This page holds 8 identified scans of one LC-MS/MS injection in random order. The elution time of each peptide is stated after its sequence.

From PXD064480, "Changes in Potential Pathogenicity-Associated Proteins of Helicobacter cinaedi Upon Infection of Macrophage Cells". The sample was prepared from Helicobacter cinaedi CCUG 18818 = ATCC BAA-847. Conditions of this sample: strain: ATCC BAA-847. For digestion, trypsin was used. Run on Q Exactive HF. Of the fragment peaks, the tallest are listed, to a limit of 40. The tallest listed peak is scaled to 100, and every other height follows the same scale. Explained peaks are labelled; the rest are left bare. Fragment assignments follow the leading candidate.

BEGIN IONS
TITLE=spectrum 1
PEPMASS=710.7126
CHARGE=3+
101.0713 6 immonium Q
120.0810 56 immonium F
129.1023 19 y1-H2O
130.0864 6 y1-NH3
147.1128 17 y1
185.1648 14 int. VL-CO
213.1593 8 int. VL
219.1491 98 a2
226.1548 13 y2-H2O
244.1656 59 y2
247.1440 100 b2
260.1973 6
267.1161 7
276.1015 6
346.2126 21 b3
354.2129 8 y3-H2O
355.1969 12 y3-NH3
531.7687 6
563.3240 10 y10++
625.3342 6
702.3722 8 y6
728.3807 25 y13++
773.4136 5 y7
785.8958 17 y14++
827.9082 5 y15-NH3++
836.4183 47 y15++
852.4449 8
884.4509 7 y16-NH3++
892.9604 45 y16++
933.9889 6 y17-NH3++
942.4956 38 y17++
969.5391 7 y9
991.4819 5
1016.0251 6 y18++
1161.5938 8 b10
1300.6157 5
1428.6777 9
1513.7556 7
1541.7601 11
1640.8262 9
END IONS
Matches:
1) VFVLTDSQDRPVATTQQPK: confident, 99%
Retention time: 68.7 min

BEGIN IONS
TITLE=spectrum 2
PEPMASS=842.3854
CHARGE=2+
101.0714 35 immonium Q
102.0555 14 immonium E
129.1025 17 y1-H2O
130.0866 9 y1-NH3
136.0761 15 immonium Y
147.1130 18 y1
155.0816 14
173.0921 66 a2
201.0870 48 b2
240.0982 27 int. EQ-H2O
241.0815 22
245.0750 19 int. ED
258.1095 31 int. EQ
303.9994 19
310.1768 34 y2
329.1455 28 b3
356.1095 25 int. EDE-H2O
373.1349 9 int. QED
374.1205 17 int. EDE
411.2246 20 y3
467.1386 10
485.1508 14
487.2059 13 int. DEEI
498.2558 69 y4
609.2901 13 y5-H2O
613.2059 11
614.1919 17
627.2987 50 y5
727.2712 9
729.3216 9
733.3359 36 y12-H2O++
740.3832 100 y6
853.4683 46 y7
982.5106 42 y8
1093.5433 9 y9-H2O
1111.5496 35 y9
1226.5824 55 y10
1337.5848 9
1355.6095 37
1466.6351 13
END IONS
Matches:
1) AEQEDEEILESTYK: confident, 99%
Retention time: 75.0 min

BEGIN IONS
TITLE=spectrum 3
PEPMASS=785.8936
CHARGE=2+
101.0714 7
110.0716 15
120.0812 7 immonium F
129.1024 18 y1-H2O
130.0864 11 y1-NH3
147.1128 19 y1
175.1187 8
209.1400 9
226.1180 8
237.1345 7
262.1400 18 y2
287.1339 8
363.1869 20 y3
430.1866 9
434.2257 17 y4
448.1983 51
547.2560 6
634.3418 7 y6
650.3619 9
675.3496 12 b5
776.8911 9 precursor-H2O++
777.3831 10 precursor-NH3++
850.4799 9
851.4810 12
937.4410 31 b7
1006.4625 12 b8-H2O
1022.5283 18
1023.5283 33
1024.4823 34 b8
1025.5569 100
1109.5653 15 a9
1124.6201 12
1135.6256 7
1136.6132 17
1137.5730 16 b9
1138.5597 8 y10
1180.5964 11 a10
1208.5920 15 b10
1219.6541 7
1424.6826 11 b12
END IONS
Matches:
1) RFELEFDSIATDK: confident, 99%
Retention time: 93.2 min

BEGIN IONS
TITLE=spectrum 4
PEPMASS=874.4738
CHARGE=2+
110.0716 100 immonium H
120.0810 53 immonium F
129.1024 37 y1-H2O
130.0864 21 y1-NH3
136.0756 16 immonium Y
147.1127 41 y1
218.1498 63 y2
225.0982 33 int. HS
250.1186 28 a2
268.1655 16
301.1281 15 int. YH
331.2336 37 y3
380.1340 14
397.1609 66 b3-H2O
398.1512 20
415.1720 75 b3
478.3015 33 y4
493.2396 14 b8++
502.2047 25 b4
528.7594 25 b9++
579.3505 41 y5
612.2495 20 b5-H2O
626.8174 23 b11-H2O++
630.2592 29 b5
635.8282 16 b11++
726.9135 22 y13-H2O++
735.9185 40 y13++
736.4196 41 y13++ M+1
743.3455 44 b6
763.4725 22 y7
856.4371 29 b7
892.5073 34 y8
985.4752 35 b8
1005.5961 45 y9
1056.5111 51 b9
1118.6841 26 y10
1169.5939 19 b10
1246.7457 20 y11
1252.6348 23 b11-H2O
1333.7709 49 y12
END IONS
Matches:
1) NYHSQILEAITFLAK: confident, 99%
Retention time: 115.7 min

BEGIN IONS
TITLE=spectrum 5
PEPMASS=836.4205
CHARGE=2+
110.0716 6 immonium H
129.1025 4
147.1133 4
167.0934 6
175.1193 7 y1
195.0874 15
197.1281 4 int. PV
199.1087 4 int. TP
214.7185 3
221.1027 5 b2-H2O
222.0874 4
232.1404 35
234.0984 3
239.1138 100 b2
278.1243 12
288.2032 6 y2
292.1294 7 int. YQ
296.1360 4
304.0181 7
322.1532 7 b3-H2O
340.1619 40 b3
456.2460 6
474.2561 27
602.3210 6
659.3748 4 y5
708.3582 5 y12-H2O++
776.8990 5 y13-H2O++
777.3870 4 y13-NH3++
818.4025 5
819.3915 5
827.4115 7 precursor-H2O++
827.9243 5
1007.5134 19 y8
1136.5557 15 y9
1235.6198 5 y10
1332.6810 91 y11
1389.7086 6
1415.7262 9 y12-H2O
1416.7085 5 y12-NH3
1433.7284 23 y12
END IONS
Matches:
1) THTPVEGYQLEELR: confident, 99%
Retention time: 69.9 min

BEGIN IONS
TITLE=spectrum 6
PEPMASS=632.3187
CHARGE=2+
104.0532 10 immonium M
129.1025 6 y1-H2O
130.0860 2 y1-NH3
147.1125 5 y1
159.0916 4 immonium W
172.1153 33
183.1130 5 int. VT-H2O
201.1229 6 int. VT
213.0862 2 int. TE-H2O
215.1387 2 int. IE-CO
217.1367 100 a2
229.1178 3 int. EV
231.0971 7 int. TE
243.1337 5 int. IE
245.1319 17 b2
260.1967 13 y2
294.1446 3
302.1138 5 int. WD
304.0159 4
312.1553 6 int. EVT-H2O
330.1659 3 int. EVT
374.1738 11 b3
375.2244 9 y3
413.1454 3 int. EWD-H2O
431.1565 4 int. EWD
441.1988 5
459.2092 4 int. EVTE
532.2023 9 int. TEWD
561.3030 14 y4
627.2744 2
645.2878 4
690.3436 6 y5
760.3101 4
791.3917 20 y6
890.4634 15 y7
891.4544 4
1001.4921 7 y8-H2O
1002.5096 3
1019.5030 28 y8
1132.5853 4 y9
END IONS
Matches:
1) MIEVTEWDLK: confident, 99%
Retention time: 100.8 min

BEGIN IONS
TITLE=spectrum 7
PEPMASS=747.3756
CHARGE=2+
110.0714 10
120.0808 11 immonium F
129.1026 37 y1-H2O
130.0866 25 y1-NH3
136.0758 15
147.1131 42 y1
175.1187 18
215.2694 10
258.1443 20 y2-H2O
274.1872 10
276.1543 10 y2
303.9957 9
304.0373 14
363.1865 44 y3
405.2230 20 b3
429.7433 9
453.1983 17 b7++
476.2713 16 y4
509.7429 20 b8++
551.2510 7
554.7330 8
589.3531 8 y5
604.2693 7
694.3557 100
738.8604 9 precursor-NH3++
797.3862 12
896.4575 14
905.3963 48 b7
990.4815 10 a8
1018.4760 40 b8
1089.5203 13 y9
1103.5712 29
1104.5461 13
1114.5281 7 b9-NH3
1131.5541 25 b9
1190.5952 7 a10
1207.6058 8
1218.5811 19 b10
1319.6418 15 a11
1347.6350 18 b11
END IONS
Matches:
1) FTRPNC(cam)ELLSEK: confident, 99%
Retention time: 57.9 min

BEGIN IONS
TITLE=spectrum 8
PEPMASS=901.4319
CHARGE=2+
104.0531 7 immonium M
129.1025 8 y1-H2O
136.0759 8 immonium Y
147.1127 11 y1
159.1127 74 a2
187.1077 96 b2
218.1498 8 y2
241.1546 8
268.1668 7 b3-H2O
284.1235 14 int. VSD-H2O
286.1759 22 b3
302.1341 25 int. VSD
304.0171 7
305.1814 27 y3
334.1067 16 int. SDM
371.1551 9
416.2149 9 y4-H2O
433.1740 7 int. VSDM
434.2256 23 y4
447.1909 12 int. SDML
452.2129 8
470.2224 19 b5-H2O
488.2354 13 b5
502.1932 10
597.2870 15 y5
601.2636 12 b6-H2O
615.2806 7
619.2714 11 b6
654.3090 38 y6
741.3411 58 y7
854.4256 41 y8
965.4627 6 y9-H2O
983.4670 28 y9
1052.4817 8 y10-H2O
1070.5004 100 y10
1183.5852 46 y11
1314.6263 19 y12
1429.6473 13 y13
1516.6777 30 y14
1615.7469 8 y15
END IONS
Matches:
1) SVVSDMLSELSGYESAK: confident, 99%
Retention time: 121.0 min